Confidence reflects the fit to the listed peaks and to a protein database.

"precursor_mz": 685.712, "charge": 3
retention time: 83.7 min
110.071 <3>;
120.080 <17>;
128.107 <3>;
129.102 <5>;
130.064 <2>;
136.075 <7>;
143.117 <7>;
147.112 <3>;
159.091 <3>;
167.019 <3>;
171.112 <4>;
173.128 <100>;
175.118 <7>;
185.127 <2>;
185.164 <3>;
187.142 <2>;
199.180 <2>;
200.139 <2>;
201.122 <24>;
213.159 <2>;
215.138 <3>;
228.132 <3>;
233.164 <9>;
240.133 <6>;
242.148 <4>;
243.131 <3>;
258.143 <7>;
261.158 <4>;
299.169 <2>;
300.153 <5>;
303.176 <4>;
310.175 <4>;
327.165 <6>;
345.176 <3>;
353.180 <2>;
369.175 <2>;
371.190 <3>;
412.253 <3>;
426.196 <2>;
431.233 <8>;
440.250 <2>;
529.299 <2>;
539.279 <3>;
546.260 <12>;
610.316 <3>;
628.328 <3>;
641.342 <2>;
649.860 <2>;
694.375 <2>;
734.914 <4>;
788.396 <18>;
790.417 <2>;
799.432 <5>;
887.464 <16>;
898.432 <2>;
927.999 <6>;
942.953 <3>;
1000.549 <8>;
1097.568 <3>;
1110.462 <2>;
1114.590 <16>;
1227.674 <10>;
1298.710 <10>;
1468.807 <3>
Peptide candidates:
* SIGSIEGLALNLVK[+114.0429]DQQR 99%
Formula: C87H151N27O30
Matched intensity: 77%
Bond coverage: 15 of 17
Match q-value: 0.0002
Protein: OVARIAN TUMOR DOMAIN-containing deubiquitinating enzyme 2 (OTU2, Q9LPT6)
Position in protein: 148-165
Taxon: Arabidopsis thaliana
Order taken from the database: S1-I2, G7-L8
Ion assignments: 143.117 (int. IG-CO), 171.112 (int. IG), 173.128 (a(2)), 175.118 (y(1)), 185.127 (int. LA), 185.164 (int. LV-CO), 200.139 (int. LN-CO), 201.122 (b(2)), 213.159 (int. LV), 215.138 (int. IE-CO), 228.132 (int. LN), 240.133 (b(3)-H2O), 242.148 (int. GLA), 243.131 (int. IE), 258.143 (b(3)), 299.169 (int. ALN), 300.153 (int. IEG), 303.176 (y(2)), 327.165 (b(4)-H2O), 345.176 (b(4)), 371.190 (int. EGLA), 412.253 (int. LALN), 431.233 (y(3)), 440.250 (b(5)-H2O), 546.260 (y(4)), 641.342 (y(10)-NH3++), 649.860 (y(10)++), 734.914 (y(12)++), 788.396 (y(5)), 799.432 (y(13)++), 887.464 (y(6)), 927.999 (y(16)++), 1000.549 (y(7)), 1097.568 (y(8)-NH3), 1114.590 (y(8)), 1227.674 (y(9)), 1298.710 (y(10)), 1468.807 (y(12))

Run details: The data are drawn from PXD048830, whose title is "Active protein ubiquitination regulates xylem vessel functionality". Sample species: Arabidopsis thaliana. The peptides come from proteins digested with trypsin. Instrument: Q Exactive Plus (fragmentation by HCD).